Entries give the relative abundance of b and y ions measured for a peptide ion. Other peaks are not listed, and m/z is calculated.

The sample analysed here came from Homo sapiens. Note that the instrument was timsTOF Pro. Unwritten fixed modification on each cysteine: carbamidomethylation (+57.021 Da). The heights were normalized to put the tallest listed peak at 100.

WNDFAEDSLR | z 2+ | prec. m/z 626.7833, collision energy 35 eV
952.437 100 (y8)
490.262 85 (y4)
301.130 68 (b2)
375.235 54 (y3)
690.342 53 (y6)
1078.448 48 (b9)
416.156 45 (b3)
1066.480 44 (y9)
619.305 33 (y5)
837.410 33 (y7)

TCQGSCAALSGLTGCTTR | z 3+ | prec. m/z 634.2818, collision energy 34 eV
695.314 100 (y6)
594.266 62 (y5)
865.420 58 (y8)
952.452 49 (y9)
808.398 46 (y7)
537.245 35 (y4)
836.303 31 (b8)
377.214 30 (y3)
765.265 21 (b7)
447.166 18 (b4)
476.729 18 (y9 2+)
568.790 18 (y11 2+)
1065.536 17 (y10)
348.161 14 (y6 2+)
1093.440 13 (b11)
694.228 10 (b6)
390.144 10 (b3)
604.309 9 (y12 2+)
1136.573 9 (y11)
949.387 7 (b9)
534.198 7 (b5)
1206.524 6 (b12)
433.213 5 (y8 2+)
1036.419 5 (b10)

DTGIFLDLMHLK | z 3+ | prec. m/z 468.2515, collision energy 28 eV
508.784 100 (y8 2+)
869.491 96 (y7)
397.256 75 (y3)
756.407 61 (y6)
1016.560 59 (y8)
528.296 43 (y4)
534.256 42 (b5)
641.380 42 (y5)

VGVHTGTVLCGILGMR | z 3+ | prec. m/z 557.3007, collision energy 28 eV
476.265 100 (y4)
323.689 99 (y6 2+)
919.485 93 (y8)
785.913 89 (y15 2+)
652.341 73 (b7)
806.401 70 (y7)
1081.546 70 (b11)
751.410 64 (b8)
864.494 64 (b9)
589.349 62 (y5)
646.370 60 (y6)
363.181 59 (y3)
1024.524 59 (b10)
1194.630 34 (b12)
512.766 33 (b10 2+)

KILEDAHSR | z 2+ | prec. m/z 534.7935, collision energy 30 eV
827.401 100 (y7)
470.247 38 (y4)
585.274 36 (y5)
599.340 27 (b5)
670.377 26 (b6)
940.485 21 (y8)
714.317 20 (y6)

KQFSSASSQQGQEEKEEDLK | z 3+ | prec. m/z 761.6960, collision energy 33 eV
1077.993 100 (y19 2+)
940.429 93 (y17 2+)
697.321 88 (b13 2+)
476.230 85 (b9 2+)
1013.964 81 (y18 2+)
1012.446 80 (b18 2+)
504.266 62 (y4)
761.404 58 (y6)
568.770 56 (b11 2+)
1332.628 51 (y11)
578.293 47 (b5)
633.309 46 (y5)
1079.512 45 (b10)

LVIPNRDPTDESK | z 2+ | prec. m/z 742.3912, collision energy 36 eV
808.468 100 (b7)
213.160 62 (b2)
1158.539 55 (y10)
791.342 53 (y7)
234.145 52 (y2)
676.315 47 (y6)
1271.623 38 (y11)
1121.595 25 (b10)
1250.638 19 (b11)
1370.691 17 (y12)

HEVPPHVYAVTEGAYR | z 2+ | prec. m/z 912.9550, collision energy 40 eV
1362.680 100 (y12)
1459.733 68 (y13)
796.410 52 (b7)
1558.801 44 (y14)
267.109 34 (b2)
1359.669 25 (b12)